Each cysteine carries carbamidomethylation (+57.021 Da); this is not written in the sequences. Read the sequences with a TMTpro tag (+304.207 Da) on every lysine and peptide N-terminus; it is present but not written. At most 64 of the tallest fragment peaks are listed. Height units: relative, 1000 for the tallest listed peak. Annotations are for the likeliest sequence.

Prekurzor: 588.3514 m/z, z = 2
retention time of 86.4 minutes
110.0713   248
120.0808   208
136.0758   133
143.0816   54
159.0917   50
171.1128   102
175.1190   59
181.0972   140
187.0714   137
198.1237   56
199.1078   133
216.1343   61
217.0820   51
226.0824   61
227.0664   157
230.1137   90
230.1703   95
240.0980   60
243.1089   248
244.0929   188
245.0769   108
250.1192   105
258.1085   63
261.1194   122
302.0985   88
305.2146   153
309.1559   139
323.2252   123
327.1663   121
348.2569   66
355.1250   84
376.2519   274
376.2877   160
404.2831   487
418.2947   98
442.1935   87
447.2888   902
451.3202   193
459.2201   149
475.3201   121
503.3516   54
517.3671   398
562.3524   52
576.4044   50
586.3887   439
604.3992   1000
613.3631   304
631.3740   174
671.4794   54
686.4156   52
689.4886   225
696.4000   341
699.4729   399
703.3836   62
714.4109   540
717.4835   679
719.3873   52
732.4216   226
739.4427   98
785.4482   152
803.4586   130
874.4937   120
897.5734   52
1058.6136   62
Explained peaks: 261.1194 -> y2 | 459.2201 -> y4 | 404.2831 -> b1 | 517.3671 -> b2 | 604.3992 -> b3 | 717.4835 -> b4 | 243.1089 -> y2-H2O | 244.0929 -> y2-NH3 | 442.1935 -> y4-NH3 | 586.3887 -> b3-H2O | 699.4729 -> b4-H2O | 897.5734 -> b6-H2O | 376.2877 -> a1 | 576.4044 -> a3 | 689.4886 -> a4 | 309.1559 -> int PTQ-H2O | 327.1663 -> int PTQ | 305.2146 -> tag ion
Call: VISLPTQN
Confidence: 0.95
Modified residues: only the fixed ones; Theoretical neutral mass: 1174.6882 Da; Error: +0.0 ppm; Share of listed intensity explained: 44%; Cleavages seen: 5 of 7; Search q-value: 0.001; Source protein: Syntaxin-binding protein 5 (Stxbp5, Q9WU70); Position in protein: 926-933; Precursor neutral mass: 1174.688 Da

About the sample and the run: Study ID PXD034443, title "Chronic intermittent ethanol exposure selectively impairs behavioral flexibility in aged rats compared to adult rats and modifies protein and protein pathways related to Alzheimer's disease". Sampled organism(s): Rattus norvegicus. Experimental condition: material: hippocampus; time: young adult (8 weeks old at start); tmt mix: ethanol gavage and water gavage rats; fraction: 9. Proteolysis was carried out with trypsin. Acquired on Q Exactive HF.